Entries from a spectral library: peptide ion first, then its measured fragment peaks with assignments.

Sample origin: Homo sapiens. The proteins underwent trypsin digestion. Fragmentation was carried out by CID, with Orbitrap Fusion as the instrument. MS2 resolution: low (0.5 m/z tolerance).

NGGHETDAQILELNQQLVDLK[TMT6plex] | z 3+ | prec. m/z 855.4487
376.23	579	y1
377.17	124	y1 isotope
383.40	150	?
489.36	322	y2
508.31	139	?
564.81	109	?
604.30	999	y3
605.35	250	y3 isotope
633.49	191	b12++
650.48	129	y9++
702.21	129	?
703.41	637	y4
704.41	235	y4 isotope
707.69	199	?
719.84	440	?
741.04	537	?
765.41	236	?
766.38	130	?
771.50	115	y11++
810.75	151	b15++
811.38	188	?
816.46	433	y5
817.45	202	y5 isotope
822.39	259	?
823.41	219	?
824.50	140	?
843.94	226	?
866.58	254	?
874.82	119	b16++
875.45	226	?
885.82	237	?
887.23	111	?
888.36	165	?
910.37	131	b9
922.72	233	?
923.48	219	?
924.62	128	?
931.67	708	b17++
932.50	144	?
944.61	166	y6
972.24	243	?
973.08	301	?
981.24	807	b18++
981.92	188	?
1003.59	539	?
1004.41	157	?
1008.45	132	?
1023.40	177	b10
1030.12	113	?
1038.71	567	b19++
1039.47	200	?
1086.75	465	?
1095.28	972	b20++
1096.08	339	?
1107.49	119	?
1128.59	298	?
1136.45	116	b11
1150.16	153	?
1206.75	207	?
1265.50	148	b12
1270.89	176	?
1327.85	174	?
1328.63	220	?
1438.52	183	?
Assignment confidence: good